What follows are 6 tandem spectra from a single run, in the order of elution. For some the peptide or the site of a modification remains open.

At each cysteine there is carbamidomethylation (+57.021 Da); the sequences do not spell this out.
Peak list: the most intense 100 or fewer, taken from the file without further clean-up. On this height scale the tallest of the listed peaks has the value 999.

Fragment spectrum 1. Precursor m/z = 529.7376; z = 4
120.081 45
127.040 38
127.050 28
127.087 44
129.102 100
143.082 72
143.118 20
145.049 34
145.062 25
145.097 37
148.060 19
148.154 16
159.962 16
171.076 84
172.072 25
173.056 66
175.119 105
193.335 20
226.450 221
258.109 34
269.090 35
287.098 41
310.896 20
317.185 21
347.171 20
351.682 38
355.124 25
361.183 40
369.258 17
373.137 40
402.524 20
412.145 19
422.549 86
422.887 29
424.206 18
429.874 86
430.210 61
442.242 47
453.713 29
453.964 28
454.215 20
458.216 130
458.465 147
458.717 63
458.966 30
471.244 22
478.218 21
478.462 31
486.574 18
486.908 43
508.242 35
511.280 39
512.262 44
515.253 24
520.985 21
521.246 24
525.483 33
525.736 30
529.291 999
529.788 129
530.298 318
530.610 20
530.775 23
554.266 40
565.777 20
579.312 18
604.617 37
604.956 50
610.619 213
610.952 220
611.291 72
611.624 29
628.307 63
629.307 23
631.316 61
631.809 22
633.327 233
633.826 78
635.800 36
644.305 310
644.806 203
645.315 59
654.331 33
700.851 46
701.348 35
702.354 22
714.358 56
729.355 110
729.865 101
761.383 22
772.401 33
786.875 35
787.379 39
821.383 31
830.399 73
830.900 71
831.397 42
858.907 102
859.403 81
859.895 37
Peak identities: 644.305 [y13^2]; 610.952 [y19^3 13C]; 610.619 [y19^3]; 644.806 [y13^2 13C]; 458.465 [y19^4 13C]; 458.216 [y19^4]; 729.355 [y15^2]; 175.119 [y1]; 858.907 [y18^2]; 429.874 [y13^3]; 859.403 [y18^2 13C]; 830.399 [y17^2]; 611.291 [y19^3 13C2]; 830.900 [y17^2 13C]; 173.056 [b2]; 458.717 [y19^4 13C2]; 430.210 [y13^3 13C]; 700.851 [y14^2]; 831.397 [y17^2 13C2]; 287.098 [b3]; 373.137 [internal P[+15.9949]GSD]; 787.379 [y16^2 13C]; 351.682 [y7^2]; 635.800 [y13-17^2]; 701.348 [y14^2 13C]; 269.090 [b3-18]; 786.875 [y16^2]; 258.109 [internal P[+15.9949]GS]; 525.483 [precursor-17^4]; 821.383 [y17-18^2]; 458.966 [y19^4 13C3]; 525.736 [precursor-17^4 13C]; 611.624 [y19^3 13C3]; 145.062 [a2]; 515.253 [y5-17]; 347.171 [y3]; 486.574 [y15^3]
Peptide call: DGNP[+15.9949]GSDGLP[+15.9949]GRDGSP[+15.9949]GGKGDR, probability 75%

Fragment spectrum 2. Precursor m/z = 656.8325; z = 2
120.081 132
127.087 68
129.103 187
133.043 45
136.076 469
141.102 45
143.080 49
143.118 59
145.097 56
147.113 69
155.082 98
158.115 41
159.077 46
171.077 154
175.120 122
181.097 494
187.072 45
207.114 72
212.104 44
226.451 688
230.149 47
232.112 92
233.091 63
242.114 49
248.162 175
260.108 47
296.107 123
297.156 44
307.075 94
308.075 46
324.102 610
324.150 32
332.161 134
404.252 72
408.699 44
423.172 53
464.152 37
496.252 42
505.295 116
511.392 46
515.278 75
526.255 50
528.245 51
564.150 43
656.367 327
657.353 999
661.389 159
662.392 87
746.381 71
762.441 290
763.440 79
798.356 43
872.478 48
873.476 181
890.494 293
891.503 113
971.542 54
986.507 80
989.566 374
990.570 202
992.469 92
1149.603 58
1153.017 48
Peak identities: 324.102 [b2]; 136.076 [Imm-Y]; 989.566 [y10]; 890.494 [y9]; 762.441 [y8]; 990.570 [y10 13C]; 129.103 [y1-18]; 873.476 [y9-17]; 248.162 [y2]; 661.389 [y7]; 296.107 [a2]; 505.295 [y5]; 891.503 [y9 13C]; 232.112 [internal CV-28]; 662.392 [y7 13C]; 763.440 [y8 13C]; 404.252 [y4]; 147.113 [y1]; 1149.603 [y11]; 423.172 [b3]; 872.478 [y9-18]; 230.149 [y2-18]; 260.108 [internal CV]; 159.077 [internal TG]; 133.043 [Imm-C(cam)]
Peptide call: YCVQTGVTGVTK, probability 99%
Molecular formula: C56H93N15O19S
Calculated mass: 1311.6493 Da
Cleavages seen: 9 of 11

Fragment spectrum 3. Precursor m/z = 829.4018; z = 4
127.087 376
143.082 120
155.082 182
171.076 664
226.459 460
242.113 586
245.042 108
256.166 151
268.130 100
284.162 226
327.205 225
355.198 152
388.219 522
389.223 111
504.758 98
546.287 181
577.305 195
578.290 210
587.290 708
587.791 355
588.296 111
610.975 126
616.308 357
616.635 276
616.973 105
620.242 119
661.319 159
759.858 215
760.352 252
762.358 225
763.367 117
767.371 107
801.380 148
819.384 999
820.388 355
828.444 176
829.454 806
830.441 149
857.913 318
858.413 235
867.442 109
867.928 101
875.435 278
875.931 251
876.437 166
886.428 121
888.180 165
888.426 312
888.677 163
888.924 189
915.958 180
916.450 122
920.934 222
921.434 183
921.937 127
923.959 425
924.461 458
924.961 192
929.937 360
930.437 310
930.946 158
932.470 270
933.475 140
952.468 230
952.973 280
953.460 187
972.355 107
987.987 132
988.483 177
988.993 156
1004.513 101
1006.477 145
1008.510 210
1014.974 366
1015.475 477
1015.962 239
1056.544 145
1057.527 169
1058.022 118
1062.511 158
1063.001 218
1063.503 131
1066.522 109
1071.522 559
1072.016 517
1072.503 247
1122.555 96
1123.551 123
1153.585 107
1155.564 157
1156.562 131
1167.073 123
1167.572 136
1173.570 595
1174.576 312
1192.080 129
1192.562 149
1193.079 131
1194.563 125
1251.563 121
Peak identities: 819.384 [y9]; 587.290 [y13^2]; 171.076 [internal P[+15.9949]G]; 1173.570 [y13]; 242.113 [internal P[+15.9949]GA]; 1071.522 [b23^2]; 388.219 [y4]; 1072.016 [b23^2 13C]; 1015.475 [b22^2 13C]; 127.087 [a2]; 1014.974 [b22^2]; 929.937 [b20^2]; 587.791 [y13^2 13C]; 820.388 [y9 13C]; 857.913 [b18^2]; 1174.576 [y13 13C]; 930.437 [b20^2 13C]; 932.470 [y10]; 858.413 [b18^2 13C]; 284.162 [internal P[+15.9949]GL]; 762.358 [y8]; 920.934 [b20-18^2]; 759.858 [b16^2]; 578.290 [y13-18^2]; 921.434 [b20-18^2 13C]; 155.082 [b2]; 546.287 [y6]; 661.319 [y7]; 1062.511 [b23-18^2]; 930.946 [b20^2 13C2]; 1155.564 [y13-18]; 355.198 [internal LP[+15.9949]GA]; 801.380 [y9-18]; 1006.477 [b22-17^2]; 933.475 [y10 13C]; 1167.572 [y26-18^2 13C]; 1156.562 [y13-18 13C]; 1192.080 [b26^2]; 921.937 [b20-18^2 13C2]; 1194.563 [b12]; 1167.073 [y26-18^2]; 1251.563 [b13]; 886.428 [b19^2]; 143.082 [internal P[+15.9949]G-28]; 763.367 [y8 13C]; 588.296 [y13^2 13C2]; 389.223 [y4 13C]; 268.130 [internal GPP[+15.9949]]
Peptide call: GPEGPQGQRGETGPP[+15.9949]GPVGSP[+15.9949]GLP[+15.9949]GAIGTDGTP[+15.9949]GAK, probability 65%

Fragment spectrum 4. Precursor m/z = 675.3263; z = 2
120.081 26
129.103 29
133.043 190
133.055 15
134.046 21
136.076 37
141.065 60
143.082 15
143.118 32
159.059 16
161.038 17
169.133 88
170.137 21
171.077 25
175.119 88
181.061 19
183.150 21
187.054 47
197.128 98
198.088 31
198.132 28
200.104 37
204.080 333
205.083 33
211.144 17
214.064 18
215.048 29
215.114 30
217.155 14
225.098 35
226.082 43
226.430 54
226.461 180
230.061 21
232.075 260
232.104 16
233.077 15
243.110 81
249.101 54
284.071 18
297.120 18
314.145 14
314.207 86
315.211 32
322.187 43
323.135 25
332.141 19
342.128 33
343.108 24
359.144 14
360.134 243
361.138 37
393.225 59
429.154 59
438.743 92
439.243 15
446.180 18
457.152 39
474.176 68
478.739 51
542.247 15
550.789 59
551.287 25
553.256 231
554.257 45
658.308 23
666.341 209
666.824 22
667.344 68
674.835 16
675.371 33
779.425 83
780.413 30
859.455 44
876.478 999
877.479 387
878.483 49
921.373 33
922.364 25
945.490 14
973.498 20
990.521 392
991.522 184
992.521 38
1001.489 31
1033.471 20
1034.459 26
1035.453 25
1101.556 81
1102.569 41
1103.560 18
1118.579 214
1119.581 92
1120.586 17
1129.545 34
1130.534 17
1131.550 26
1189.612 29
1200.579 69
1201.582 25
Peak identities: 876.478 [y7]; 990.521 [y8]; 877.479 [y7 13C]; 204.080 [a2]; 232.075 [b2]; 360.134 [b3]; 553.256 [y4]; 1118.579 [y9]; 666.341 [y5]; 133.043 [a1]; 991.522 [y8 13C]; 438.743 [y7^2]; 1119.581 [y9 13C]; 175.119 [y1]; 779.425 [y6]; 243.110 [internal QN]; 1101.556 [y9-17]; 667.344 [y5 13C]; 474.176 [b4]; 393.225 [y3]; 878.483 [y7 13C2]; 554.257 [y4 13C]; 859.455 [y7-17]; 322.187 [y2]; 457.152 [b4-17]; 992.521 [y8 13C2]; 200.104 [internal AQ]; 361.138 [b3 13C]; 205.083 [a2 13C]; 215.114 [internal QN-28]; 1189.612 [y10]; 120.081 [Imm-F]; 343.108 [b3-17]; 134.046 [a1 13C]; 183.150 [internal PL-28]; 973.498 [y8-17]; 332.141 [a3]; 446.180 [a4]; 214.064 [b2-18]; 211.144 [internal PL]; 1120.586 [y9 13C2]; 233.077 [b2 13C]; 439.243 [y7^2 13C]; 314.145 [internal AQN]
Peptide call: CAQNPLLCAFR, probability 99%
Molecular formula: C57H92N18O16S2
Calculated mass: 1348.6380 Da
Cleavages seen: 10 of 10

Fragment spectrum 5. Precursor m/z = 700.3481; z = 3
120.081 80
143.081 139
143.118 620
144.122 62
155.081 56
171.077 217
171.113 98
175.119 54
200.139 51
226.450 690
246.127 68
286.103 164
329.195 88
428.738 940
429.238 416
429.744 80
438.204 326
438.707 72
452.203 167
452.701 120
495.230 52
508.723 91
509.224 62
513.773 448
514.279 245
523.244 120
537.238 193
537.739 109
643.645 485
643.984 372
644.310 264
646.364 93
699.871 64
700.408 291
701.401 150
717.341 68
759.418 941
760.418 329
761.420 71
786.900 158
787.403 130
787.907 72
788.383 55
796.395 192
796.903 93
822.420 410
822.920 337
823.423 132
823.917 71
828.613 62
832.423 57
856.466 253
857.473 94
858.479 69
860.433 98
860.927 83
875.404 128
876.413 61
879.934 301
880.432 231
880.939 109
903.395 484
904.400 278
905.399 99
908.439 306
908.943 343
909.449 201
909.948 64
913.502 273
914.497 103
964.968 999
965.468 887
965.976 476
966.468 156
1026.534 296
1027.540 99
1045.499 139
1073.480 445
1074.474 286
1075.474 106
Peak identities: 964.968 [y19^2]; 759.418 [y7]; 428.738 [y8^2]; 965.468 [y19^2 13C]; 143.118 [a2]; 643.645 [y19^3]; 965.976 [y19^2 13C2]; 513.773 [y10^2]; 429.238 [y8^2 13C]; 822.420 [y16^2]; 643.984 [y19^3 13C]; 908.943 [y18^2 13C]; 822.920 [y16^2 13C]; 760.418 [y7 13C]; 438.204 [b5-18]; 908.439 [y18^2]; 879.934 [y17^2]; 1026.534 [y10]; 913.502 [y9]; 856.466 [y8]; 514.279 [y10^2 13C]; 880.432 [y17^2 13C]; 171.077 [internal P[+15.9949]G]; 909.449 [y18^2 13C2]; 286.103 [internal P[+15.9949]GD]; 786.900 [y15^2]; 143.081 [internal P[+15.9949]G-28]; 823.423 [y16^2 13C2]; 787.403 [y15^2 13C]; 880.939 [y17^2 13C2]; 914.497 [y9 13C]; 1027.540 [y10 13C]; 171.113 [b2]; 857.473 [y8 13C]; 646.364 [y6]; 329.195 [y3]; 429.744 [y8^2 13C2]; 120.081 [Imm-F]; 787.907 [y15^2 13C2]; 761.420 [y7 13C2]; 858.479 [y8 13C2]; 909.948 [y18^2 13C3]; 144.122 [a2 13C]; 155.081 [internal GP]; 175.119 [y1]
Peptide call: GLP[+15.9949]GDAGREGFP[+15.9949]GPP[+15.9949]GFIGPR, probability 75%

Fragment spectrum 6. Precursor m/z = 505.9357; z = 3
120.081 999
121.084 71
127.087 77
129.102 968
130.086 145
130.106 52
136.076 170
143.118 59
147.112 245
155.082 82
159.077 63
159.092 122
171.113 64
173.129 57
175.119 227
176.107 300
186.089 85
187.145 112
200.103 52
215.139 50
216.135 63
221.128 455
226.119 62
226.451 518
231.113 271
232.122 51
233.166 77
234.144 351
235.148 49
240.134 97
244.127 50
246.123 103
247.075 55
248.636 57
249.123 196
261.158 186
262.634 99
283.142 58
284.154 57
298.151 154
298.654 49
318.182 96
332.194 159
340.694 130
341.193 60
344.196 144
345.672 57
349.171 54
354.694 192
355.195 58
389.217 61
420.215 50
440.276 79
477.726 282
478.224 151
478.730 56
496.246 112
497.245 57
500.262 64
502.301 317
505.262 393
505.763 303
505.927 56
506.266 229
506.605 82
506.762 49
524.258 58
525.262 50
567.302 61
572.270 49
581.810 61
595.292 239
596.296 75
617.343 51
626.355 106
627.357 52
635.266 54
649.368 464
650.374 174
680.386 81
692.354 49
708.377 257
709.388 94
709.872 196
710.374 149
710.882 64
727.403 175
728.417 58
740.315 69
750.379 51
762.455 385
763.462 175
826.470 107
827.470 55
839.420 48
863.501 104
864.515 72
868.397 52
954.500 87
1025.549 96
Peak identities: 175.119 [y1]; 709.872 [y12^2]; 727.403 [y5]; 710.374 [y12^2 13C]; 159.092 [Imm-W]; 826.470 [y6]; 626.355 [y4]; 246.123 [b5^2]; 1025.549 [y8]; 155.082 [b2]; 440.276 [y3]; 127.087 [a2]; 710.882 [y12^2 13C2]; 500.262 [precursor-17^3]; 581.810 [y9^2]; 283.142 [b3]; 345.672 [b7^2]; 827.470 [y6 13C]; 627.357 [y4 13C]; 617.343 [y10^2]
Peptide call: PGQAHAQVTWHKR, probability 90%
Molecular formula: C67H102N24O17
Calculated mass: 1514.7855 Da
Cleavages seen: 10 of 12

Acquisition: The biological material was derived from Homo sapiens. Placental ECM proteins extracted, trypsin digested, C18 desalted; label-free reverse-phase nanoLC (Vanquish Neo) on Orbitrap Exploris 480 with FAIMS Pro. Recorded for this sample: material: decellularized placental extracellular matrix. Proteolysis was carried out with trypsin. Measured on Orbitrap Exploris 480.